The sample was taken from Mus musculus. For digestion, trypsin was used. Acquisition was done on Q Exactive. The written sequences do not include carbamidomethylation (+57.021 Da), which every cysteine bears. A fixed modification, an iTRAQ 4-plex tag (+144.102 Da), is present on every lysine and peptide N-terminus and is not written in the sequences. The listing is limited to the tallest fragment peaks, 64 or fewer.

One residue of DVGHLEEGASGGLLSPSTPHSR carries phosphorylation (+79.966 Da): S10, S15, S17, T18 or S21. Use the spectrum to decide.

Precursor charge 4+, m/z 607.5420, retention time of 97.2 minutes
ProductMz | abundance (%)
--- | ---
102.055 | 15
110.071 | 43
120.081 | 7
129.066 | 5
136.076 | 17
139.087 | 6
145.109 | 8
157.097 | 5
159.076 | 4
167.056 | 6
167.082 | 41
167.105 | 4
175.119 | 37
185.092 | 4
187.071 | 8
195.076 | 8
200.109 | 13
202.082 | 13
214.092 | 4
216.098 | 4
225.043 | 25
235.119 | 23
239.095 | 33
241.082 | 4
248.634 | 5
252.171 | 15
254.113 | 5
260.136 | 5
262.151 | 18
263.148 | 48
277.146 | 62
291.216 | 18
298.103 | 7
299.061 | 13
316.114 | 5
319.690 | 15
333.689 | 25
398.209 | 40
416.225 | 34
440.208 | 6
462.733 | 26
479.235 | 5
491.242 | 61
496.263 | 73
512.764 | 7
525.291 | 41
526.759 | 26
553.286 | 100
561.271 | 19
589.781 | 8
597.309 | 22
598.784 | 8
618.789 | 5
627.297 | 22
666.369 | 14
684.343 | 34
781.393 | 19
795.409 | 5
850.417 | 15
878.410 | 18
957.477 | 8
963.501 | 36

A fit to y6 at 684.343 and y7 at 781.393 is obtained with S15 and not with S17. Ion evidence (y5 at 597.309, y6 at 684.343 and y7 at 781.393) fits S15, not T18. S15 fits b11^2 at 598.784 and b12^2 at 627.297; the alternative, S10, fails to. The peptide is DVGHLEEGASGGLLS[Phospho]PSTPHSR; the site is S15.

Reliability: confident
Fragment assignments:
175.12	y1
262.15	y2
200.11	y3^2
496.26	y4
248.63	y4^2
597.31	y5
684.34	y6
781.39	y7
260.14	b1
416.23	b3
553.29	b4
277.15	b4^2
666.37	b5
333.69	b5^2
795.41	b6
398.21	b6^2
462.73	b7^2
491.24	b8^2
526.76	b9^2
598.78	b11^2
627.30	b12^2
479.24	y4-NH3
850.42	y8-H3PO4
963.50	y9-H3PO4
957.48	y19-H3PO4^2
561.27	b10-H2O^2
589.78	b11-H2O^2
525.29	a4
129.07	internal GA
157.10	internal VG
159.08	internal AS
167.08	internal PS-H2O
185.09	internal PS
187.07	internal EG
202.08	internal SGG
216.10	internal GAS
235.12	internal PH
298.10	internal EEG-H2O
316.11	internal EEG
102.06	immonium E
110.07	immonium H
145.11	cleaved tag